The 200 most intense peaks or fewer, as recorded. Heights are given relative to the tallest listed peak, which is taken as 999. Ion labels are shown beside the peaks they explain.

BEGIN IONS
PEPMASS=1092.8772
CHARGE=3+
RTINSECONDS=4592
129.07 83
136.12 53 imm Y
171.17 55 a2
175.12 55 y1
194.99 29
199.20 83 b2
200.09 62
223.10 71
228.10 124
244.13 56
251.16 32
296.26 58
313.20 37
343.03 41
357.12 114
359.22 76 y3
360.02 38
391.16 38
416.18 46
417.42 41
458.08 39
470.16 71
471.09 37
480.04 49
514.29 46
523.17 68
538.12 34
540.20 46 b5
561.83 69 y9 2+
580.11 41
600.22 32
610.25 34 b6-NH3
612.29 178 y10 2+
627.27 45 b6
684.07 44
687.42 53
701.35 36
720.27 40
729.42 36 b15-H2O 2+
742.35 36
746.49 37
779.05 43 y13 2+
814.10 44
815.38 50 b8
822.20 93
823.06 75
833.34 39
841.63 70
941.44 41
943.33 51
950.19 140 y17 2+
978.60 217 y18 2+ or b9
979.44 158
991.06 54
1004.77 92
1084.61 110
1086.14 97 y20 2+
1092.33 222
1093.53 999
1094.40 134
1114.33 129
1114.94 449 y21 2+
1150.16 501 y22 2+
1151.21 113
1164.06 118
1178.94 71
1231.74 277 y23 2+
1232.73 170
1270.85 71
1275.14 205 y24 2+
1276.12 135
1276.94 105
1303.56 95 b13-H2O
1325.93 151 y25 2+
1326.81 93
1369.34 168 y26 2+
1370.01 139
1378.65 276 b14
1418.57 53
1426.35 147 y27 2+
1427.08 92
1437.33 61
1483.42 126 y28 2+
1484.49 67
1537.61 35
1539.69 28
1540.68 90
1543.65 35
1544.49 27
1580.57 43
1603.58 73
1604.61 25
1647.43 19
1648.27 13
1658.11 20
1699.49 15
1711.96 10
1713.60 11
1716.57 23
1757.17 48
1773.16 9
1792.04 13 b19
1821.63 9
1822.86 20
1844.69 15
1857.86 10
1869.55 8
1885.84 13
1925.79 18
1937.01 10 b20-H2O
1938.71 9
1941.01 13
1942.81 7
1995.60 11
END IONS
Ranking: {"VVINNSTSYAGSQGPSASAYVTYIRSEDALR": "99%"}
Mass error: +1.2 ppm
Backbone bonds with an ion: 17 of 30

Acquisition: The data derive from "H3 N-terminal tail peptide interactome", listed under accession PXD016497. The sample was obtained from Xenopus laevis. Experimental condition: material: egg extract; extract: biotinylated H3.3 N-terminal tail peptide pull-down, streptavidin beads. Digestion: trypsin. The peptide ions were fragmented by HCD; the mass spectrometer was Orbitrap Fusion. Fragments were measured at unit resolution, so match them within 0.5 m/z.